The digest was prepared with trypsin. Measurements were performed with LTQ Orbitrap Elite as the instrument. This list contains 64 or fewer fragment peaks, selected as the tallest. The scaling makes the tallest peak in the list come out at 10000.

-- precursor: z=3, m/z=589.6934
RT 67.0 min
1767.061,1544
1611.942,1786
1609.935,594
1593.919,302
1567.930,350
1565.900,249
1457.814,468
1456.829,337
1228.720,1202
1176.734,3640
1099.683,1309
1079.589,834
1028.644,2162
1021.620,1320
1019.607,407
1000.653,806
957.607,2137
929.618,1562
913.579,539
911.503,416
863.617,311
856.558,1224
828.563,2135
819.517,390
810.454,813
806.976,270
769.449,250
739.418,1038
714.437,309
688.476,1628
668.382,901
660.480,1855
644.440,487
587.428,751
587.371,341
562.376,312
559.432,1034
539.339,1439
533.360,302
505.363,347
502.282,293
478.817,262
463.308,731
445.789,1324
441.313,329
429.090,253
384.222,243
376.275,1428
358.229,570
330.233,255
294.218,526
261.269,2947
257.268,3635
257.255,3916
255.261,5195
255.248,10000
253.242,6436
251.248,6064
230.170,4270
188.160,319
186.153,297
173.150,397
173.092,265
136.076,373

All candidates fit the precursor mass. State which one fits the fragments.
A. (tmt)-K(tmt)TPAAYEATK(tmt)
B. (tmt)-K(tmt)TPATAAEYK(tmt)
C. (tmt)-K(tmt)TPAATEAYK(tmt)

B; (tmt)-K(tmt)TPATAAEYK(tmt).

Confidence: confident
Fragment ions: intact tag 230.170, b6 1028.644, b5 957.607, a2 660.480, b2 688.476, a5 929.618, precursor 1767.061, y2 539.339, y1 376.275, b7 1099.683, b4 856.558, b8 1228.720, y4 739.418, a1 559.432, y3 668.382, y8 1079.589, y5 810.454, a6 1000.653, b1 587.428, b1^2+ 294.218, y6 911.503, immonium Y 136.076